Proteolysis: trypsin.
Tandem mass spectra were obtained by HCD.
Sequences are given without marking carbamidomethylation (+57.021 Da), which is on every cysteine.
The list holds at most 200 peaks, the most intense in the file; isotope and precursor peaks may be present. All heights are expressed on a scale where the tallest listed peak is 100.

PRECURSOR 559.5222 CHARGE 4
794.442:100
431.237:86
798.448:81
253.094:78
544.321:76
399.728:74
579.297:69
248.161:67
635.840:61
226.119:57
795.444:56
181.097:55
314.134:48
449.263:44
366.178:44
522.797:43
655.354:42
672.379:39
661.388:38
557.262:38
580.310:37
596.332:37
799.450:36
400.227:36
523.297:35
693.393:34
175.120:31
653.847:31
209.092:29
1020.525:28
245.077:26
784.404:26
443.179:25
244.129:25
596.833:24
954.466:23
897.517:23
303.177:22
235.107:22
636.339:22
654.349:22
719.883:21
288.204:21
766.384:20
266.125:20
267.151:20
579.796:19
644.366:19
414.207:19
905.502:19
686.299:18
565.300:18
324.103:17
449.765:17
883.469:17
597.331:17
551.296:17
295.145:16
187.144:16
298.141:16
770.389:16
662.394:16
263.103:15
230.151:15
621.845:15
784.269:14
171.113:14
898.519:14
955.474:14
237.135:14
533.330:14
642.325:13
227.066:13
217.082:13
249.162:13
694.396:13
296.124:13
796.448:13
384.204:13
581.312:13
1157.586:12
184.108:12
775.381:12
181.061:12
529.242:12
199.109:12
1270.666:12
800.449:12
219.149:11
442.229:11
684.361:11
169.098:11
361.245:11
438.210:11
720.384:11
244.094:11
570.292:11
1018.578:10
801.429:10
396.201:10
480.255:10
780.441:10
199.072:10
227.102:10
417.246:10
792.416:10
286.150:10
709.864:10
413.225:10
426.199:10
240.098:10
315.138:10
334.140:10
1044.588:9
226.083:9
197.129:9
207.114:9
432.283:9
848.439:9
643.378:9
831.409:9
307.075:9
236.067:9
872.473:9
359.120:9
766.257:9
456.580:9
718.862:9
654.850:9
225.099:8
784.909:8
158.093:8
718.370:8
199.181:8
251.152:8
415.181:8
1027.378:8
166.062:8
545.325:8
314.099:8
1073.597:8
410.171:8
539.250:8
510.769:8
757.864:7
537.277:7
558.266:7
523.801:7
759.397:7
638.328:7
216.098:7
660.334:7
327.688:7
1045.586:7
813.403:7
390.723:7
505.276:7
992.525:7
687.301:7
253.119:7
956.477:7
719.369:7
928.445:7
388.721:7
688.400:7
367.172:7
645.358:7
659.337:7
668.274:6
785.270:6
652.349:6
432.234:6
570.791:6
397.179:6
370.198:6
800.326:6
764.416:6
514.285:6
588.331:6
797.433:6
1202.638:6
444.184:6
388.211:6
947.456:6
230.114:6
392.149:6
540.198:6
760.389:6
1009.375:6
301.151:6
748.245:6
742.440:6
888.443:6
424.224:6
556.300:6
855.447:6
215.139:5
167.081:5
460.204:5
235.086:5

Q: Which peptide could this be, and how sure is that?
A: DKPTDENEDFFVHQTAITK
Confidence in the match: 99%

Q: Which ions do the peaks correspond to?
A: 226.119 (b2-H2O), 227.102 (b2-NH3), 230.151 (y2-H2O), 244.129 (b2), 248.161 (y2), 249.162 (y2 isotope), 296.124 (PTD-H2O internal), 301.151 (QTA internal), 314.134 (PTD internal), 315.138 (PTD internal isotope), 359.120 (DEN internal), 361.245 (y3), 367.172 (HQT internal), 384.204 (FVH internal), 390.723 (y7-H2O 2+), 399.728 (y7 2+), 400.227 (y7 2+ isotope), 410.171 (DFF internal), 424.224 (b4-H2O), 432.283 (y4), 438.210 (HQTA internal), 442.229 (b4), 443.179 (PTDE internal), 444.184 (PTDE internal isotope), 449.263 (y8 2+), 449.765 (y8 2+ isotope), 514.285 (y9-NH3 2+), 522.797 (y9 2+), 523.297 (y9 2+ isotope), 523.801 (y9 2+ 2nd isotope), 533.330 (y5), 539.250 (b5-H2O), 557.262 (b5), 558.266 (b5 isotope), 596.332 (y10 2+), 596.833 (y10 2+ isotope), 597.331 (y10 2+ 2nd isotope), 643.378 (y6-H2O), 644.366 (y6-NH3), 653.847 (y11 2+), 654.349 (y11 2+ isotope), 654.850 (y11 2+ 2nd isotope), 661.388 (y6), 662.394 (y6 isotope), 686.299 (b6), 687.301 (b6 isotope), 718.370 (y12 2+), 766.384 (y13-H2O 2+), 775.381 (y13 2+), 780.441 (y7-H2O), 798.448 (y7), 799.450 (y7 isotope), 800.449 (y7 2nd isotope), 897.517 (y8), 898.519 (y8 isotope), 1027.378 (b9-NH3), 1044.588 (y9), 1045.586 (y9 isotope)

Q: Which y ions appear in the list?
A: y2, y3, y4, y5, y6, y7, y8, y9, y10, y11, y12 and y13.

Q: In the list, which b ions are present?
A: b2, b4, b5 and b6.

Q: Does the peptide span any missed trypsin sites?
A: Zero missed sites.

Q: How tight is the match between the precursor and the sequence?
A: The error is +4.7 ppm, given a calculated m/z of 559.5196.